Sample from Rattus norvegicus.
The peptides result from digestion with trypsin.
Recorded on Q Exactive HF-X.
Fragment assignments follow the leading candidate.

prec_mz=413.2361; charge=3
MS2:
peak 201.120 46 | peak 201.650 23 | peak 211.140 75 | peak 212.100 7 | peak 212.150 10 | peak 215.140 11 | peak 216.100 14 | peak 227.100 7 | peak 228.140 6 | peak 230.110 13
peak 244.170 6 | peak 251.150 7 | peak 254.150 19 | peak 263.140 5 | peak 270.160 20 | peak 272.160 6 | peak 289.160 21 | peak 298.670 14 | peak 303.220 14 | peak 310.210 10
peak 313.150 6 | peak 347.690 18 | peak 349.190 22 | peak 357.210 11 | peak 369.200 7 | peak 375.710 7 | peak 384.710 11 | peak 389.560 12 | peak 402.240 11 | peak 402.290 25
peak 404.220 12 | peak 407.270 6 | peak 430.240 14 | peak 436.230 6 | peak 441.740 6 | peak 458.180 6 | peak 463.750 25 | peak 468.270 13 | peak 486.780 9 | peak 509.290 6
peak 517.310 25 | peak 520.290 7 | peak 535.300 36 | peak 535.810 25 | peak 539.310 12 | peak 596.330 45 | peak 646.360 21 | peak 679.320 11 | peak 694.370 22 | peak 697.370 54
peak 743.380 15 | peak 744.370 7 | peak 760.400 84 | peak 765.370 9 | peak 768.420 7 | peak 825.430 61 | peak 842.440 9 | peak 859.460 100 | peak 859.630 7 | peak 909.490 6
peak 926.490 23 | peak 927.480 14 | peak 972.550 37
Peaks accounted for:
m/z 303.220: y_2
m/z 402.290: y_3
m/z 517.310: y_4
m/z 646.360: y_5
m/z 760.400: y_6
m/z 859.460: y_7
m/z 430.240: y_7++
m/z 972.550: y_8
m/z 486.780: y_8++
m/z 535.300: y_9++
m/z 357.210: y_9+++
m/z 389.560: y_10+++
m/z 743.380: y_6-NH3
m/z 842.440: y_7-NH3
m/z 407.270: internal PPLV
Likeliest peptide: APPLVNEDVKR
Chance of being right: 99%
PTMs: none | Calculated mass: 1236.6826 Da | Matched intensity: 35% | Cleavages seen: 9 of 10 | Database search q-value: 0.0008 | Protein's organism: Rattus norvegicus | Peptide ends: one end was not made by the enzyme